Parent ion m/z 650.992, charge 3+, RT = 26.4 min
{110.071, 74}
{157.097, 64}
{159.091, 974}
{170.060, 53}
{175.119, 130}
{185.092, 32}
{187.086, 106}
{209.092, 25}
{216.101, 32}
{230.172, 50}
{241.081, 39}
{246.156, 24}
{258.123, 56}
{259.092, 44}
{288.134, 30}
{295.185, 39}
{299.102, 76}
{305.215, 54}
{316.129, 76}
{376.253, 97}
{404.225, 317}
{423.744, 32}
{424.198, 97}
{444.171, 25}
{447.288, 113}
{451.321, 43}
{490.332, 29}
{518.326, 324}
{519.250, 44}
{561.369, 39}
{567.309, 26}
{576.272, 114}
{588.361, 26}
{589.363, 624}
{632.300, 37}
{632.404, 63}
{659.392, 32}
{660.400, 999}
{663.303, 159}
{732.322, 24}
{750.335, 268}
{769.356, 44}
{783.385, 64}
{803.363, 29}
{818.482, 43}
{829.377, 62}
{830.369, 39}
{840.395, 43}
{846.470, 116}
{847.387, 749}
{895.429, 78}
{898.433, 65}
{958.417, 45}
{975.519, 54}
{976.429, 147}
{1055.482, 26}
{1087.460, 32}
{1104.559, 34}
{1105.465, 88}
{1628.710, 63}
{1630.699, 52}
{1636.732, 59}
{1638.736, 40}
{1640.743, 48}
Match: [+304.2071]-AAAAAWEEPSSGNGTAR isolated at M+1, 0.90
PTMs: a TMTpro tag on the N-terminus
Monoisotopic mass: 1948.9564 Da
Matched intensity: 58%
Backbone bonds with an ion: 10 of 16
Precursor neutral mass: 1949.954 Da (M+1 peak)
Residues whose order the peaks leave open: W6-E7, P9-N13, G14-T15
Assignments: 660.400 -> b5 | 159.091 -> imm. W | 589.363 -> b4 | 518.326 -> b3 | 404.225 -> y4 | 175.119 -> y1 | 447.288 -> b2 | 376.253 -> b1 | 316.129 -> int(WE) | 157.097 -> int(PS-CO) | 632.404 -> a5 | 829.377 -> y9-NH3 | 258.123 -> int(AW) | 305.215 -> tag ion | 975.519 -> b7 | 958.417 -> y10-NH3 | 259.092 -> int(EE) | 561.369 -> a4 | 241.081 -> int(EE-H2O) | 1104.559 -> b8 | 185.092 -> int(PS) | 1087.460 -> y11-NH3 | 288.134 -> int(WE-CO) | 490.332 -> a3 | 246.156 -> y2 | 732.322 -> y8-NH3

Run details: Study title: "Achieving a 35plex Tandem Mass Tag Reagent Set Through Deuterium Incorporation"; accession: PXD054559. The sample was obtained from Homo sapiens. Sample conditions: material: cells. Proteins were proteolysed with trypsin. The fragmentation method was HCD.